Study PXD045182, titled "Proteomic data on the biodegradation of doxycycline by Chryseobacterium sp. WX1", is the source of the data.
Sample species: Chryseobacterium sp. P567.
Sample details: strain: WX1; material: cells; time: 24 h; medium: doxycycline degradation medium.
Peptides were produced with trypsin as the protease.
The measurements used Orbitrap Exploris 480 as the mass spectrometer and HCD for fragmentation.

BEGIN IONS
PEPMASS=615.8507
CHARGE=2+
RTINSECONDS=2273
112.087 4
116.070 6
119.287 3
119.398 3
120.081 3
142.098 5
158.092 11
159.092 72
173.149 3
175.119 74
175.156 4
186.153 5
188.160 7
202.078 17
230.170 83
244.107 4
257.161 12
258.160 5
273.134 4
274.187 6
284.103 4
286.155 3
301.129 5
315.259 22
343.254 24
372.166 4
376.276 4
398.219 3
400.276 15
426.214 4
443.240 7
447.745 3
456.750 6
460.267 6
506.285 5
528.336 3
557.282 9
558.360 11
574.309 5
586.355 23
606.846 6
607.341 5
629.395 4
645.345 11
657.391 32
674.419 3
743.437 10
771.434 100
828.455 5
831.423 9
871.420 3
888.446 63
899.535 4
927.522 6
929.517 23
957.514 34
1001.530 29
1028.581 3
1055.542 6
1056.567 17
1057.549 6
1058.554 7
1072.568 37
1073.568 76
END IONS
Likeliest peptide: [+229.1629]-LGWANWVR (0.60) or [+229.1629]-IGWANWVR (0.40)
Neutral mass: 1229.687 Da
Ions assigned for the first candidate: 175.12 y1 +R | 274.19 y2 +V | 460.27 y3 +W | 574.31 y4 +N | 645.35 y5 +A | 831.42 y6 +W | 888.45 y7 +G | 343.25 b1 +[+229.1629]-L | 400.28 b2 +G | 586.36 b3 +W | 657.39 b4 +A | 771.43 b5 +N | 957.51 b6 +W | 158.09 y1-NH3 | 257.16 y2-NH3 | 443.24 y3-NH3 | 557.28 y4-NH3 | 871.42 y7-NH3 | 315.26 a1 | 558.36 a3 | 629.40 a4 | 743.44 a5 | 929.52 a6 | 606.85 precursor-H2O 2+ | 607.34 precursor-NH3 2+ | 244.11 int GW | 258.16 int WV-CO | 273.13 int NW-CO | 286.16 int WV | 301.13 int NW | 372.17 int WAN | 112.09 immonium R-NH3 | 159.09 immonium W | 230.17 tag ion